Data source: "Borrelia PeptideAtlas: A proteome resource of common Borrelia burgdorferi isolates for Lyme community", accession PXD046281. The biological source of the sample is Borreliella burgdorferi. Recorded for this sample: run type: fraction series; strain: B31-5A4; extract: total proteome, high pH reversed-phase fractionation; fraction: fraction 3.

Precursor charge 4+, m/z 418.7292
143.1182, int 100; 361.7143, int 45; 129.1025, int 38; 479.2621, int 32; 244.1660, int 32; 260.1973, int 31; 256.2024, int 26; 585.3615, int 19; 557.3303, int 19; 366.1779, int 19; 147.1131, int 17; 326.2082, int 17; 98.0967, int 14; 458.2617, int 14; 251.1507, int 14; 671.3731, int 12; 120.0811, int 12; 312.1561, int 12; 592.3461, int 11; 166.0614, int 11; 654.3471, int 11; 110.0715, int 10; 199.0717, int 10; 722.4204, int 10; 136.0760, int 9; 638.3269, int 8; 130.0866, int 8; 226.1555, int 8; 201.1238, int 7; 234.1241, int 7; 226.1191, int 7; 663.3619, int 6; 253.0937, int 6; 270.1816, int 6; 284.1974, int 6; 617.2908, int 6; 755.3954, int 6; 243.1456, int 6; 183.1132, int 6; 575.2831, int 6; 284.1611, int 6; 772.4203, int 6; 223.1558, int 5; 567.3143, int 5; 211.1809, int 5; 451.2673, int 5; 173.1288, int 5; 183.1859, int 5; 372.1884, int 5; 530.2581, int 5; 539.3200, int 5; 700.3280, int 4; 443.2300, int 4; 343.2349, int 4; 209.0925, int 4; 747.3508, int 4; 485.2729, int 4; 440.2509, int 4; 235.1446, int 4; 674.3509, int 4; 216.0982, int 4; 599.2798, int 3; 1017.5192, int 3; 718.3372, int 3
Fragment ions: none made
Best hit: no reliable match